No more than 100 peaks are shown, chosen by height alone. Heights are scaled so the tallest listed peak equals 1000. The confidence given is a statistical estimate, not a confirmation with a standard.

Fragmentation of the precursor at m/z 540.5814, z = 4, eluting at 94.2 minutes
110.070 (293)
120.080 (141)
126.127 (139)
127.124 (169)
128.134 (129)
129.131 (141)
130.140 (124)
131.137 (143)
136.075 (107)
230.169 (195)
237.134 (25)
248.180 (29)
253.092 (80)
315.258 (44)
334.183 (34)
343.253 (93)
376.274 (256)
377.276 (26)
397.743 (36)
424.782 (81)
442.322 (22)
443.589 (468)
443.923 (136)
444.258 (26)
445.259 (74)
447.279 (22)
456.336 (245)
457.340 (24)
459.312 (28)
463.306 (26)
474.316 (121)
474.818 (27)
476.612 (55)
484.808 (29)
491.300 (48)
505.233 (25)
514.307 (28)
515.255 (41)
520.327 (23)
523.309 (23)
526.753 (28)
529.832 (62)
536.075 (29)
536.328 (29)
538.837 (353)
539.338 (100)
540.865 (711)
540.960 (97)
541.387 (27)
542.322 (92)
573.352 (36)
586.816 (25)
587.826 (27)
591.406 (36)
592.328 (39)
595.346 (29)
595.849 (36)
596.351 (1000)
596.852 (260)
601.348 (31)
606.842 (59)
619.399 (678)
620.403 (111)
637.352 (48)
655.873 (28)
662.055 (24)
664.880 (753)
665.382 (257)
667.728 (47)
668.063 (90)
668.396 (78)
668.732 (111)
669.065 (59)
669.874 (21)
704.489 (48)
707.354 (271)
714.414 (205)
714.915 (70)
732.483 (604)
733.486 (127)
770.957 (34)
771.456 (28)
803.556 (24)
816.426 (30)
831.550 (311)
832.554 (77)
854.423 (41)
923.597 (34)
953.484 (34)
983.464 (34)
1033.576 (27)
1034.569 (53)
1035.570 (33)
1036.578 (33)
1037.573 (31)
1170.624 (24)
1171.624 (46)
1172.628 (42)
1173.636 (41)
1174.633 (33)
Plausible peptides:
#1 [TMT6plex]-IIYIVHDEVK[TMT6plex]DK[TMT6plex]: 99%
Molecular formula: C92[13C]12H170N19[15N]3O26 | Monoisotopic mass: 2158.2970 Da | Precursor mass error: -0.2 ppm | Matched intensity: 75% | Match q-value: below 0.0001
Annotated peaks:
110.070 → imm. H
126.127 → tag reporter
127.124 → tag reporter
128.134 → tag reporter
129.131 → tag reporter
130.140 → tag reporter
131.137 → tag reporter
136.075 → imm. Y
230.169 → cleaved tag
237.134 → int VH
253.092 → int HD
315.258 → a(1)
343.253 → b(1)
376.274 → y(1)
377.276 → y(1) M+1
424.782 → y(3)++
443.589 → y(7)+++
443.923 → y(7)+++ M+1
444.258 → y(7)+++ M+2
456.336 → b(2)
457.340 → b(2) M+1
474.316 → y(4)++
474.818 → y(4)++ M+1
476.612 → y(8)+++
484.808 → b(6)++
491.300 → y(2)
514.307 → y(9)+++
529.832 → y(5)-H2O++
536.075 → p-H2O++++
536.328 → p-NH3++++
538.837 → y(5)++
539.338 → y(5)++ M+1
542.322 → b(7)++
591.406 → a(3)
595.346 → b(11)+++
596.351 → y(6)++
596.852 → y(6)++ M+1
606.842 → b(8)++
619.399 → b(3)
620.403 → b(3) M+1
655.873 → y(7)-H2O++
664.880 → y(7)++
665.382 → y(7)++ M+1
704.489 → a(4)
714.414 → y(8)++
714.915 → y(8)++ M+1
732.483 → b(4)
733.486 → b(4) M+1
770.957 → y(9)++
771.456 → y(9)++ M+1
803.556 → a(5)
831.550 → b(5)
832.554 → b(5) M+1

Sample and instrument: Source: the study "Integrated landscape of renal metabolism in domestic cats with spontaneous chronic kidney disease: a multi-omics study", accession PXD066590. The origin of the sample is Felis catus. Sample conditions: material: kidney cortex. Digested with trypsin. The experiment used Orbitrap Fusion Lumos as its mass spectrometer.